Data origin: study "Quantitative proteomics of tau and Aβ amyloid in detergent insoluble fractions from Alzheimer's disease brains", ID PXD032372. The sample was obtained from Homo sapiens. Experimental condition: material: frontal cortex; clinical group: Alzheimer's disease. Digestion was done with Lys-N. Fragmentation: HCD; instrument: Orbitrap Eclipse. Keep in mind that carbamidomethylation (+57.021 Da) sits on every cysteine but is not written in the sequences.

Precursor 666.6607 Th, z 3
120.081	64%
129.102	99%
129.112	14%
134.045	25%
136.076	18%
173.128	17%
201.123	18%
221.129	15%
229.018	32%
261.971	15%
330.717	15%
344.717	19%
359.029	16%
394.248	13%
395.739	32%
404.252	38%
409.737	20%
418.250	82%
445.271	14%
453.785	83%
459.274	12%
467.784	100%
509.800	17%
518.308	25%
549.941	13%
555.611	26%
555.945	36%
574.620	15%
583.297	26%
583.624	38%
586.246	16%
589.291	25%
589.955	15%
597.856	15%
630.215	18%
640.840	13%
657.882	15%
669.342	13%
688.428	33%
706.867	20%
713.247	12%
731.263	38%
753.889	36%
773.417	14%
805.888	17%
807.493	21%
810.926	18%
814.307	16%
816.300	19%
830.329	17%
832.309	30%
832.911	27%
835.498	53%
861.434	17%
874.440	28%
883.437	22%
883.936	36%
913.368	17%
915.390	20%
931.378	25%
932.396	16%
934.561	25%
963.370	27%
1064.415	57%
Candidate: KKRGFAFVTFDDHDTVD
Chance of being right: 0.99
Modifications: none
Elemental formula: C90H132N24O28
Explained intensity: 50%
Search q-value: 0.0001
Protein: Heterogeneous nuclear ribonucleoprotein A3 (HNRNPA3, P51991)
Species: Homo sapiens
Observed mass: 1996.960 Da
Peak assignments: 120.081: imm F; 129.102: b2^2; 129.112: imm R; 134.045: y1; 173.128: VT-CO internal; 201.123: VT internal; 344.717: b6^2; 409.737: b7-NH3^2; 418.250: b7^2; 459.274: b8-NH3^2; 467.784: b8^2; 509.800: b9-NH3^2; 518.308: b9^2; 586.246: y5; 640.840: b11-NH3^2; 688.428: b6; 706.867: b12^2; 807.493: a7; 816.300: y7; 832.911: b14^2; 835.498: b7; 883.437: b15^2; 883.936: b15^2+i; 934.561: b8; 963.370: y8; 1064.415: y9